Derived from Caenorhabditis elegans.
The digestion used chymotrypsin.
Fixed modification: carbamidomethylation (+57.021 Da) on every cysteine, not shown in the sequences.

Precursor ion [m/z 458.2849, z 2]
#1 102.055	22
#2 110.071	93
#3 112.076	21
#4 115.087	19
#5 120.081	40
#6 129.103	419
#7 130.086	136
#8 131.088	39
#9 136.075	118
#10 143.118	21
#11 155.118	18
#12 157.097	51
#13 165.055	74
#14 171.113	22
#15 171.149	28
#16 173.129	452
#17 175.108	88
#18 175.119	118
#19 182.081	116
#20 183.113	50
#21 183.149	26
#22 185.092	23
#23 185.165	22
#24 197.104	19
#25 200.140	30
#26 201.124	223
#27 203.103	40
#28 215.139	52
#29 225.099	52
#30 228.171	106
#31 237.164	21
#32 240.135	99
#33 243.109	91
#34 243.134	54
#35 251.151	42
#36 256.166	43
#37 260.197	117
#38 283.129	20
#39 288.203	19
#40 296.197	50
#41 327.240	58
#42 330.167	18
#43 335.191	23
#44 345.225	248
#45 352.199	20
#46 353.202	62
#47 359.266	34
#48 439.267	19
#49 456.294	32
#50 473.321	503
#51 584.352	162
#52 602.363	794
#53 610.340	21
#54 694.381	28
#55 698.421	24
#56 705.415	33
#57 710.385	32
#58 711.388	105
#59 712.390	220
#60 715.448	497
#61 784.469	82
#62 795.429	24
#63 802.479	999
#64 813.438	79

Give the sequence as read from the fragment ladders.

The neutral mass of the precursor (m/z 458.2849, 2+) is 914.555 Da.

The y series is read from the C-terminus and starts from water plus a proton (19.018):
y1 175.119: +156.101 = R
y2 288.203: +113.084 = L/I
y3 345.225: +57.022 = G
y4 473.321: +128.096 = K
y5 602.363: +129.042 = E
y6 715.448: +113.085 = L/I
y7 802.479: +87.031 = S
Remaining mass between the last y ion and MH+: 113.08 = L/I

The matching peptide is ISIEKGIR; 914.555 Da is its calculated mass. The ladders do not distinguish L from I.

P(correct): 99%
Peak labels: {"175.12": "y1", "288.20": "y2", "345.23": "y3", "473.32": "y4", "237.16": "y4(2+)", "602.36": "y5", "715.45": "y6", "802.48": "y7", "201.12": "b2", "456.29": "y4-17", "584.35": "y5-18", "698.42": "y6-17", "784.47": "y7-18", "183.11": "b2-18", "296.20": "b3-18", "173.13": "a2", "143.12": "internal GI-28", "171.11": "internal GI", "215.14": "internal IE-28", "243.13": "internal IE", "330.17": "internal SIE", "102.06": "imm(E)"}